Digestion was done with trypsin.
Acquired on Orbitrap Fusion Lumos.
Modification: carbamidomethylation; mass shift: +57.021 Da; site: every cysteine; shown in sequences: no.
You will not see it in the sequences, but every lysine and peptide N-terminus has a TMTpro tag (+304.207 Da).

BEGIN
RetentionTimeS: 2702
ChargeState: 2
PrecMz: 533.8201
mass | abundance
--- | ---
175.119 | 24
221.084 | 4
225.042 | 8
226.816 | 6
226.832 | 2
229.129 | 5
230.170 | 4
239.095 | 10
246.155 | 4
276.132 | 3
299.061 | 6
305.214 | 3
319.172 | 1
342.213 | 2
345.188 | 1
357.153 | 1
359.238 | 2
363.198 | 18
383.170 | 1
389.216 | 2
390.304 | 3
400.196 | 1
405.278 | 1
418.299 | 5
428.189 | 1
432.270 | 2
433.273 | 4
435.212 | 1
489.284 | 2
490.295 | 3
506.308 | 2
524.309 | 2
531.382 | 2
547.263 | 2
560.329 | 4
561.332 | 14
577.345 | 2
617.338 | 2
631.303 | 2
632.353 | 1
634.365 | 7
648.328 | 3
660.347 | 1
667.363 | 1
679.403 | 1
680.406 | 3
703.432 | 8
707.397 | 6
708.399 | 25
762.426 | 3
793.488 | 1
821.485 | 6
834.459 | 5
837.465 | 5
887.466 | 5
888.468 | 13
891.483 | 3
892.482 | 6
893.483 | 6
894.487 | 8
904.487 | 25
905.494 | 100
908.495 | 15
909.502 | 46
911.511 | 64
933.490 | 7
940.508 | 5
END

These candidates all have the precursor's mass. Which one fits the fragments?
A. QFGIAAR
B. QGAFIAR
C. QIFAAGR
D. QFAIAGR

Final answer: B, QGAFIAR.

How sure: near certain
Labelled peaks: 708.399 is b4 | 175.119 is y1 | 561.332 is b3 | 634.365 is y6 | 821.485 is b5 | 229.129 is y2-NH3 | 246.155 is y2 | 433.273 is b1 | 490.295 is b2 | 680.406 is a4 | 305.214 is whole tag | 506.308 is y4 | 359.238 is y3 | 342.213 is y3-NH3 | 489.284 is y4-NH3 | 617.338 is y6-NH3 | 577.345 is y5 | 793.488 is a5 | 405.278 is a1